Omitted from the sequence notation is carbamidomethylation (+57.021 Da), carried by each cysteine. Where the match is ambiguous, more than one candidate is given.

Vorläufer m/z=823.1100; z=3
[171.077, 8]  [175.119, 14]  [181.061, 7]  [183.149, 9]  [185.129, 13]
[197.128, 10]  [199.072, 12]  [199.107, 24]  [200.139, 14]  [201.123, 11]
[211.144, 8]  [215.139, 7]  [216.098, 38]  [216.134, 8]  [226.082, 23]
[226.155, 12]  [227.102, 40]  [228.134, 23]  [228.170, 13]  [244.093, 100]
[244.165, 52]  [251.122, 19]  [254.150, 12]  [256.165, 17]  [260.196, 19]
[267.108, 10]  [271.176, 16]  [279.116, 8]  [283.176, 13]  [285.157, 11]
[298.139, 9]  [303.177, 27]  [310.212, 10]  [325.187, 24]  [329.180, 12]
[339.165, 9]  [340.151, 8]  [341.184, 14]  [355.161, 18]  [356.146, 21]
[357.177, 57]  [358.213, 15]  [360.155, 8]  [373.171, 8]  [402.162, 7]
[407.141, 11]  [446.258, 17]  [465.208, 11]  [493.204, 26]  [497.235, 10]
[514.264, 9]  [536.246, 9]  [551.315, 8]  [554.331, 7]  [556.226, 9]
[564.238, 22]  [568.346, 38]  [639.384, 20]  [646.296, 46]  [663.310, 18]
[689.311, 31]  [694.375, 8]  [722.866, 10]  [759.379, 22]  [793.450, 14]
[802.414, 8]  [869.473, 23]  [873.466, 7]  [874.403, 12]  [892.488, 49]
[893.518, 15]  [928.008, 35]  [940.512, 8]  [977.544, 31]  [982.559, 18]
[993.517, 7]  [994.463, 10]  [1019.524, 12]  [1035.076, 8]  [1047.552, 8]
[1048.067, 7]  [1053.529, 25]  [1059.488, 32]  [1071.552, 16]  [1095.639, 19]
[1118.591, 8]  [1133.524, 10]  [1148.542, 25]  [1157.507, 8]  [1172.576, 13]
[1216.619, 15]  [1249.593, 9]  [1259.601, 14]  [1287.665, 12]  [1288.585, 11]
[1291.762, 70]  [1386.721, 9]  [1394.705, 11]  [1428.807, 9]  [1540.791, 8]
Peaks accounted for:
y2 +PK 244.165
y3 +N 358.213
y5 +PL 568.346
y6 +A 639.384
y8 +TE 869.473
y9 +L 982.559
y10 +L 1095.639
y12 +PV 1291.762
y13 +H 1428.807
y16++ +PEE 892.488
y17++ +A 928.008
y18++ +V 977.544
b2 +NE 244.093
b3 +L 357.177
b4 +R(cit) 514.264
y2-H2O 226.155
y3-NH3 341.184
y5-NH3 551.315
y19-NH3++ 1047.552
b2-H2O 226.082
b3-H2O 339.165
b3-NH3 340.151
b4-NH3 497.235
a2 216.098
a3 329.180
APE internal 298.139
PVL internal 310.212
PLN internal 325.187
PEE internal 356.146
PEEH internal 493.204
Putative peptide: NELR(cit)VAPEEHPVLLTEAPLNPK
Confidence: 0.99
PTMs: citrullination on R4 | Molecular formula: C110H179N29O35 | Calculated monoisotopic mass: 2466.3118 Da | Precursor mass error: -1.5 ppm | Explained intensity: 44% | Neutral mass: 2466.308 Da | Order not fixed by the main ion series: N1-E2, P7-E9, P11-V12, T15-E16, P18-L19, P21-K22

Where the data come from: Biological source: Homo sapiens. Conditions of this sample: material: colon mucosa biopsy (sigmoid); clinical group: ulcerative colitis (non-inflamed tissue); method: nanoLC C18, Q Exactive Plus, positive DDA, label-free. Fragmented using HCD.